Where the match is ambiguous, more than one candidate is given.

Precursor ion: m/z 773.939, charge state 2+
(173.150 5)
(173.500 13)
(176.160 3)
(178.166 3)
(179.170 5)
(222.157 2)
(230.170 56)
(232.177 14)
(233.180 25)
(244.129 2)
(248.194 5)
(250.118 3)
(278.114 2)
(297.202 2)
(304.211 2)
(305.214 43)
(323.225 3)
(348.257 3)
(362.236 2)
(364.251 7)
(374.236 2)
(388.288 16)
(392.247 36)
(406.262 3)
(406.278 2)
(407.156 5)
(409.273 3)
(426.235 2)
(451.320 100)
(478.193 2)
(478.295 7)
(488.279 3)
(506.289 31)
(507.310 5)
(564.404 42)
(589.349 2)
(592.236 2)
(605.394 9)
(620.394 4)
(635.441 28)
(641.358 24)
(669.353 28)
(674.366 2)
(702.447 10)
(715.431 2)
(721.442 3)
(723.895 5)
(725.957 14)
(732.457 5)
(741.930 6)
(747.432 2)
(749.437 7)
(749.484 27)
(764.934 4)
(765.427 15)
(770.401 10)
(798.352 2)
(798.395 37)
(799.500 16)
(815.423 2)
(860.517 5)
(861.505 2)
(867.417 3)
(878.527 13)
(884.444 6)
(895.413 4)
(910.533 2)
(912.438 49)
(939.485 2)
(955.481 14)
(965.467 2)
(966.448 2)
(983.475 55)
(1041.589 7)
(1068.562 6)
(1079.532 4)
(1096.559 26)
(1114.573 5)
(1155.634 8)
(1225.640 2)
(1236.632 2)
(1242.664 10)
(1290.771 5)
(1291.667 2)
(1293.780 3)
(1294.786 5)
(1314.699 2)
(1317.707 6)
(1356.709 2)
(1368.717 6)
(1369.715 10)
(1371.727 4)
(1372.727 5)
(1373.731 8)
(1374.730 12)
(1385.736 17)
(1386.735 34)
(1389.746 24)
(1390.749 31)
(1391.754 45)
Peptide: [TMTpro]-SNYENALK[TMTpro]
Confidence: high, 99%
Other possibilities: none found
PTMs: a TMTpro tag on the N-terminus and a TMTpro tag on K8
Formula: C56[13C]14H113N13[15N]4O21
Intensity explained: 56%
Bond coverage: 7 of 7
Protein: Tetraspanin (Tspan6, A0A8I6A7Q5)
Observed mass: 1545.863 Da
Order taken from the database: none
Annotation: 451.320 [y1], 983.475 [b6], 912.438 [b5], 305.214 [cleaved tag], 564.404 [y2], 798.395 [b4], 392.247 [b1], 506.289 [b2], 635.441 [y3], 669.353 [b3], 749.484 [y4], 1096.559 [b7], 641.358 [a3], 765.427 [prec-NH3²⁺], 955.481 [a6], 878.527 [y5], 770.401 [a4], 1155.634 [y7], 364.251 [a1], 1041.589 [y6], 478.295 [a2], 1068.562 [a7], 884.444 [a5], 407.156 [NYE internal], 732.457 [y4-NH3], 860.517 [y5-H2O], 764.934 [prec-H2O²⁺], 1079.532 [b7-NH3], 895.413 [b5-NH3], 488.279 [b2-H2O], 250.118 [NY-CO internal], 278.114 [NY internal], 478.193 [YENA internal], 965.467 [b6-H2O], 861.505 [y5-NH3], 966.448 [b6-NH3]

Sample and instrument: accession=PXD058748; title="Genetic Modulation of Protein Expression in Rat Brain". Sample origin: Rattus norvegicus. Sample details: material: whole brain. Proteolysis was carried out with trypsin. The measurements used Orbitrap Fusion as the mass spectrometer and HCD for fragmentation.